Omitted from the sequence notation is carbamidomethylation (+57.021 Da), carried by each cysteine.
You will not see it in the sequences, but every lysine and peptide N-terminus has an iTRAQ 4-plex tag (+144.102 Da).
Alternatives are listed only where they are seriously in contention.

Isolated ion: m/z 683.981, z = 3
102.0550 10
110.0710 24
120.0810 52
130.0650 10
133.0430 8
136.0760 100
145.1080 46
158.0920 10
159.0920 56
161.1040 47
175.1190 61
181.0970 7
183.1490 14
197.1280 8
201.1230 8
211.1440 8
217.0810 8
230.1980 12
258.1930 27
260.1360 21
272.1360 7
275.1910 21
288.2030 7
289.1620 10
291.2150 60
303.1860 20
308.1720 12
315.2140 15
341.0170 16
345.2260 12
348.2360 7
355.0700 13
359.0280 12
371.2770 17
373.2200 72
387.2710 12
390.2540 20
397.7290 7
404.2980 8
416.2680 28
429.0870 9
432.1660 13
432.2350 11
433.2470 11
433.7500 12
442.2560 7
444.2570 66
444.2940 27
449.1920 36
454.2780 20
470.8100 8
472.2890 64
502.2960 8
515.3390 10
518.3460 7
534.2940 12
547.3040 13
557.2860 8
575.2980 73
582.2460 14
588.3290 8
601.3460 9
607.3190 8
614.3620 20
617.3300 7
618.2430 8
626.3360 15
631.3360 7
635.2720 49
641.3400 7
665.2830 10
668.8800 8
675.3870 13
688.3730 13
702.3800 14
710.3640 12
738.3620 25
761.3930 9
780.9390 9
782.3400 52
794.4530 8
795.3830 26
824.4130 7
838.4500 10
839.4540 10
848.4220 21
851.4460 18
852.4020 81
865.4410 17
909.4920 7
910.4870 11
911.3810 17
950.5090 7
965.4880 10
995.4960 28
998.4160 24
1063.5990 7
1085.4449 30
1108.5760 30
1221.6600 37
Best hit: GLEMYGGLSSEFWCNR (prob. 99%)
PTMs: only the fixed ones
Formula: C87[13C]3H132N23[15N]O27S2
Monoisotopic mass: 2048.9206 Da
Backbone bonds with an ion: 14 of 15
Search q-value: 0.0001
Protein's organism: Mus musculus
Neutral mass: 2048.921 Da
Cleavage: one end was not made by the enzyme
Residues the ladder does not order: G1-L2
Fragment ions:
immonium E 102.06
immonium F 120.08
immonium C(cam) 133.04
immonium Y 136.08
intact tag 145.11
y1-NH3 158.09
immonium W 159.09
y1 175.12
LS internal 201.12
SE internal 217.08
y2-NH3 272.14
y2 289.16
b2 315.21
y3-NH3 432.17
b3 444.26
y3 449.19
a4 547.30
b4-H2O 557.29
b4 575.30
y4-NH3 618.24
y4 635.27
a5 710.36
b5 738.36
y5 782.34
b6 795.38
a7 824.41
b7 852.40
y6 911.38
b8 965.49
y7 998.42
y8 1085.44

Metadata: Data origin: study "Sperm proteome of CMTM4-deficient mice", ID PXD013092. The sample comes from Mus musculus. Sample conditions: material: sperm; itraq mix: Cmtm4 knockout and wild type. Protease used: trypsin. Spectrometer: Q Exactive.